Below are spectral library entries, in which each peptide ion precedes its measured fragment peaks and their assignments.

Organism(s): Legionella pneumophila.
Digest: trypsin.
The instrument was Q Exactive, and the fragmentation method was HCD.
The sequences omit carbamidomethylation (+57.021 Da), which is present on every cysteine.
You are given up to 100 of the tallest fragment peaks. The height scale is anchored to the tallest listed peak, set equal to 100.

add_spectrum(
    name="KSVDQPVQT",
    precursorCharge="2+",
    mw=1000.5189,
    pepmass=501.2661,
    msms={101.0714: (33, "Imm-Q"), 102.0554: (8, "y1-H2O"), 105.7532: 2, 110.0717: 15, 120.0658: (43, "y1"), 120.0809: 3, 128.5304: 2, 129.0661: 3, 129.1024: 100, 130.0864: 5, 136.0758: 4, 147.1130: 20, 157.0973: 17, 158.0601: 9, 159.1130: 3, 166.0533: 3, 169.1335: 24, 175.1191: 11, 183.1493: 12, 186.0875: 2, 187.1077: 4, 195.1128: 2, 196.1445: 2, 197.1284: 11, 199.1080: (2, "b2-NH3"), 199.1806: 2, 201.1231: 3, 209.0920: 3, 211.1080: 4, 212.1029: 15, 213.0870: 27, 214.2724: 6, 214.2760: 31, 214.2830: 4, 215.0815: 3, 216.1342: (5, "b2"), 226.1189: 4, 227.1755: 5, 228.1344: 25, 230.1136: (55, "y2-H2O"), 231.0975: (46, "y2-NH3"), 242.1496: 15, 244.1291: 5, 246.1559: 3, 248.1241: (22, "y2"), 256.1653: 3, 257.1242: 11, 258.1082: 11, 258.1447: 4, 260.1967: 10, 262.1397: 2, 271.1765: 3, 275.1716: 3, 279.1824: 3, 297.1917: (3, "b3-H2O"), 302.3570: 9, 302.3679: 17, 315.2025: (4, "b3"), 325.1867: (18, "int. QPV"), 327.2386: 3, 328.6763: 2, 355.1609: 2, 355.2345: 4, 357.1766: 8, 363.7105: 8, 365.2180: 4, 369.2247: 9, 378.4550: 2, 384.2239: 3, 409.2087: 3, 412.2179: (7, "b4-H2O"), 426.2341: (3, "y4-H2O"), 427.2189: (4, "y4-NH3"), 430.1945: (2, "int. SVDQ"), 430.2288: (7, "b4"), 432.6714: 3, 444.2451: (4, "y4"), 456.2448: 3, 484.3122: 3, 540.2775: (13, "b5-H2O"), 541.2613: (22, "b5-NH3"), 558.2880: (85, "b5"), 585.2870: 3, 609.8231: 3, 612.3367: 4, 643.3756: 2, 655.3422: (5, "b6"), 686.3356: 8, 726.4137: (4, "a7"), 736.3994: (5, "b7-H2O"), 754.4099: (49, "b7"), 757.3718: 3, 758.4047: 16, 827.3316: 2, 828.4121: 7, 873.4329: (3, "y8"), 882.4673: (9, "b8"), 885.4308: 12, 903.4404: 3, 1007.5010: 5}
)
Chance of being right: 99%

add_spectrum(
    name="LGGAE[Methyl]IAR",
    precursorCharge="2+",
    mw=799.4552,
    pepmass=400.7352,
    msms={101.0713: (1, "int. GA-CO"), 102.0554: 3, 110.0716: 3, 116.0709: 6, 129.0660: (1, "int. GA"), 129.1024: 7, 130.0864: 2, 143.1180: (11, "a2"), 147.1129: 2, 158.0925: (2, "y1-NH3"), 171.1128: (21, "b2"), 173.1286: 1, 175.1190: (11, "y1"), 185.1649: 13, 186.1238: 3, 187.1077: (2, "int. AE[Methyl]-CO"), 197.1285: 2, 199.1805: 4, 204.1344: 9, 213.1599: 2, 214.3027: 5, 214.3140: 1, 215.1026: (2, "int. AE[Methyl]"), 225.0983: 3, 228.1342: (9, "b3"), 229.1294: (1, "y2-NH3"), 235.0824: 1, 242.6473: (1, "y4-H2O²⁺"), 243.1340: 1, 246.1562: (7, "y2"), 253.0929: 5, 261.1558: 4, 271.1764: (4, "a4"), 272.1240: (4, "int. GAE[Methyl]"), 299.1711: (1, "b4"), 301.1507: 2, 302.3601: 3, 319.1612: 2, 329.1453: (4, "int. GGAE[Methyl]"), 342.2132: (1, "y3-NH3"), 345.2243: 2, 348.1665: 1, 359.2400: (9, "y3"), 366.1768: 4, 372.1878: 2, 390.1979: 2, 414.2345: (2, "a5"), 442.2297: (1, "b5"), 474.2678: 5, 476.2465: 4, 484.3132: 1, 502.2983: (17, "y4"), 523.2731: 1, 573.3356: (7, "y5"), 587.2748: 2, 589.2943: 16, 597.3967: 1, 605.2889: 1, 606.2728: 2, 607.2764: 3, 630.3573: (40, "y6"), 670.3519: (3, "y7-NH3"), 687.3788: (100, "y7"), 697.3635: 1, 719.3566: 1, 720.3597: 2}
)
Chance of being right: 90%

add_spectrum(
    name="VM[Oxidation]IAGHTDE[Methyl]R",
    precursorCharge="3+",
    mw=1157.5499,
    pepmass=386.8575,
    msms={101.1079: 3, 110.0717: (24, "Imm-H"), 116.0710: 3, 129.1024: 50, 130.0863: 3, 136.0758: 8, 141.1022: 3, 147.1129: 5, 155.1180: 8, 157.0973: 7, 157.1337: 11, 158.0924: (3, "y1-NH3"), 166.0864: 82, 169.1336: 13, 173.1285: 4, 175.1191: (20, "y1"), 183.1130: (11, "b2-CH4SO"), 185.0921: 11, 185.1285: 6, 193.0973: 11, 195.0877: 7, 197.1285: 10, 197.1649: 8, 201.1234: 7, 203.1391: 3, 211.1440: 2, 212.5060: 11, 212.5124: 12, 225.1599: 3, 229.1184: 3, 230.0844: 7, 233.1320: 24, 242.1864: 4, 244.6124: 3, 247.1111: (12, "b2"), 261.1266: 7, 262.1398: 3, 266.1249: (4, "int. AGH"), 267.1636: 5, 272.1716: 2, 283.1400: 1, 286.1509: 2, 298.1762: 8, 300.1666: (3, "y2-H2O"), 300.1915: 4, 301.1503: (2, "y2-NH3"), 302.3565: 4, 302.3673: 11, 316.1326: 3, 318.1773: (100, "y2"), 326.4980: 4, 327.1539: (6, "y5-H2O²⁺"), 332.1645: (4, "int. M[Oxidation]IA"), 336.1590: (9, "y5²⁺"), 351.2139: 4, 354.1404: (4, "int. HTD"), 355.6647: (6, "y6-H2O²⁺"), 357.2131: 2, 359.5210: 5, 364.6693: (8, "y6²⁺"), 365.5246: (4, "precursor-CH4SO³⁺"), 375.2238: 3, 378.2241: 18, 391.1833: (8, "y7-H2O²⁺"), 400.1882: (17, "y7²⁺"), 405.1808: 2, 411.1622: (4, "int. GHTD"), 416.2614: 16, 424.2548: (2, "b5-CH4SO"), 433.2041: (8, "y3"), 447.7256: (3, "y8-H2O²⁺"), 456.7306: (9, "y8²⁺"), 464.1895: 1, 482.1994: 8, 488.2174: 3, 489.7360: 3, 498.2493: (6, "y9-CH4SO²⁺"), 514.2617: 1, 530.2479: (3, "y9²⁺"), 531.2888: 50, 531.3119: 1, 534.2521: (25, "y4"), 543.3135: 5, 552.2155: 3, 571.2980: 2, 577.2745: 5, 595.2836: 5, 644.3730: 60, 654.3596: 5, 657.3298: 1, 658.3307: 6, 671.3115: (7, "y5"), 678.3224: 2, 710.3228: (3, "y6-H2O"), 728.3326: (34, "y6"), 742.3193: 3, 781.3590: (4, "y7-H2O"), 799.3698: (34, "y7"), 809.3553: 1, 912.4541: (3, "y8")}
)
Chance of being right: 90%